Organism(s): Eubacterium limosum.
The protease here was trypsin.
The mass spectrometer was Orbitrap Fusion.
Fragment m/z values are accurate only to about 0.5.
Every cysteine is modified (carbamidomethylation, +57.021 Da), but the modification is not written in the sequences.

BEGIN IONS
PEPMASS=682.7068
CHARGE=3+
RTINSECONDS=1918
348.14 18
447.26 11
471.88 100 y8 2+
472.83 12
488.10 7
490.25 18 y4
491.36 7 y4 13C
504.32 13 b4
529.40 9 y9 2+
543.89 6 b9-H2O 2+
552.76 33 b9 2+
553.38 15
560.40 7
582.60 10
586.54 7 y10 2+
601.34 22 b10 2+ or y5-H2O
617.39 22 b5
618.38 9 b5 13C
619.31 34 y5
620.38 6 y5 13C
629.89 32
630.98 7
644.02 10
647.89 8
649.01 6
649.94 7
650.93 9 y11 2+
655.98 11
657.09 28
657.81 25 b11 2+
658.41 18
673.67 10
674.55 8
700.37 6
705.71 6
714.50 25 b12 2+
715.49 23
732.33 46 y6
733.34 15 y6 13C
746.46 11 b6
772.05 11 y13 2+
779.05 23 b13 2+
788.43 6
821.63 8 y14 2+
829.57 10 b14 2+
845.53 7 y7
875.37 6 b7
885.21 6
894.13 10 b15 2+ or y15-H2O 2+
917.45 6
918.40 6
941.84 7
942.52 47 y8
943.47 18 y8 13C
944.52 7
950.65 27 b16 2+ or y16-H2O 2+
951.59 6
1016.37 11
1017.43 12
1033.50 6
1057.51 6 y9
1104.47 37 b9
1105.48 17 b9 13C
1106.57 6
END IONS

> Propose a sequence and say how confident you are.
KIYVLEENDPILETEIK
Match probability: 0.99
Next best: -

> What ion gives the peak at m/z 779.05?
That's b13 2+ at m/z 779.05, in other words the first 13 residues (KIYVLEENDPILE), charge 2+.

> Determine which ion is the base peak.
The peak at m/z 471.88 is y8 2+: the last 8 residues (PILETEIK), charge 2+.

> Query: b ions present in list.
b4, b5, b6, b7, b9, b11, b12, b13 and b14.

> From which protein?
Indolepyruvate oxidoreductase subunit IorA (B2M23_17045, A0AAC9W4A9), residues 274 to 290 (other genes whose proteins hold it: 2).